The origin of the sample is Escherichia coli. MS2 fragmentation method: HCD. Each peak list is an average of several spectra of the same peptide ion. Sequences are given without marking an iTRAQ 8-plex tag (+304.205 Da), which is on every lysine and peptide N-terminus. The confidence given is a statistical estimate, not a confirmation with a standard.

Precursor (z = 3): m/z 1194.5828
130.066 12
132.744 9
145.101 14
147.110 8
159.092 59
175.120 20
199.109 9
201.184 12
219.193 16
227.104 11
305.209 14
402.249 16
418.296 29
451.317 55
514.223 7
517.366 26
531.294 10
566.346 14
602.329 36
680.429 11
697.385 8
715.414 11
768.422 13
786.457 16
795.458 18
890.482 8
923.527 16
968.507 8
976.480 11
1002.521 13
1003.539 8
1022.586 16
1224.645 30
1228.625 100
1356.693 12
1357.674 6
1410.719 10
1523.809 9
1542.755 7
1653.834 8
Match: LVYDQVSDWLENTGDWQPESEAIAEQVR
Estimated confidence: 0.99
Runners-up: none in contention
Calculated mass: 3580.7265 Da
Explained intensity: 74%
Backbone bonds with an ion: 19 of 27
From protein: Exoribonuclease 2 (rnb, P30850)
Protein's organism: Escherichia coli
Order not shown by the fragments: S7-D8, E11-D15, P18-E19, S20-E21, Q26-V27
Peak assignments: 159.092 (Imm-W), 175.120 (y1), 199.109 (int PE-CO), 227.104 (int PE), 305.209 (intact tag), 402.249 (y3), 418.296 (b1), 514.223 (int PESEA), 517.366 (b2), 531.294 (y4), 602.329 (y5), 680.429 (b3), 715.414 (y6), 768.422 (y7-H2O), 786.457 (y7), 795.458 (b4), 923.527 (b5), 1002.521 (y9), 1003.539 (y9+i), 1022.586 (b6), 1224.645 (b8), 1228.625 (y11), 1356.693 (y12), 1357.674 (y12+i), 1410.719 (b9), 1523.809 (b10), 1542.755 (y13)